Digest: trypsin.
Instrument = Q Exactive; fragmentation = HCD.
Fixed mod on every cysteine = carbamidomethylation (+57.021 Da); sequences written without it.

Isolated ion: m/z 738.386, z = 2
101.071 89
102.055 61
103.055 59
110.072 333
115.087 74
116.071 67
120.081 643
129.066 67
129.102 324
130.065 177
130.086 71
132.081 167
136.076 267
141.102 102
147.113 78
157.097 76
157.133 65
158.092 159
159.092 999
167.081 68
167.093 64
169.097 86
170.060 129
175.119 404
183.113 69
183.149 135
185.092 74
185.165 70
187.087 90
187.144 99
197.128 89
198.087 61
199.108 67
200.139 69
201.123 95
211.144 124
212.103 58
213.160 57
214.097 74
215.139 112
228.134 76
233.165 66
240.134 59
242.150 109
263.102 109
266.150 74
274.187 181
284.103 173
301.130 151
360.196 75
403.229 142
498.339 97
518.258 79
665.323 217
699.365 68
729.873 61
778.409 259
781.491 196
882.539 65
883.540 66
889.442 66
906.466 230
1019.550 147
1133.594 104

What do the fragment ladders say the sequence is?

With m/z 738.386 and charge 2+, the precursor has a neutral mass of 1474.757 Da.

y-ion ladder, read starting at the C-terminus, from H2O plus a proton (19.018):
y1 175.119: +156.101 = R
y2 274.187: +99.068 = V
y3 403.229: +129.042 = E
y4 518.258: +115.029 = D
y5 665.323: +147.065 = F
y6 778.409: +113.086 = L/I
y7 906.466: +128.057 = Q
y8 1019.550: +113.084 = L/I
y9 1133.594: +114.044 = N
The last y ion falls 342.17 short of MH+, which corresponds to a gap that could be R + W

What the steps support is [gap 342.17]NLQLFDEVR; they leave the rest open. Each L may be isoleucine.

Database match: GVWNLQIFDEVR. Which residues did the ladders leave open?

GVW weighs 342.169, for the gap of 342.17.
Calculated mass 1474.757 Da; observed 1474.757 Da.

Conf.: 99%
Peak identities: Imm-Q (101.071), Imm-E (102.055), Imm-F (120.081), a2 (129.102), b2 (157.097), y1-NH3 (158.092), Imm-W (159.092), y1 (175.119), int. NL-CO (200.139), int. NL (228.134), int. LQ (242.150), int. FD (263.102), y2 (274.187), int. WN (301.130), y3 (403.229), y4 (518.258), y5 (665.323), prec-NH3++ (729.873), y6 (778.409), y7-NH3 (889.442), y7 (906.466), y8 (1019.550), y9 (1133.594)
Another precursor seems to contribute: KEDLAAALSSASAITPSVPIIR (3+, m/z 737.42): y4 (498.339), b7 (699.365), y7 (781.491), y8 (882.539)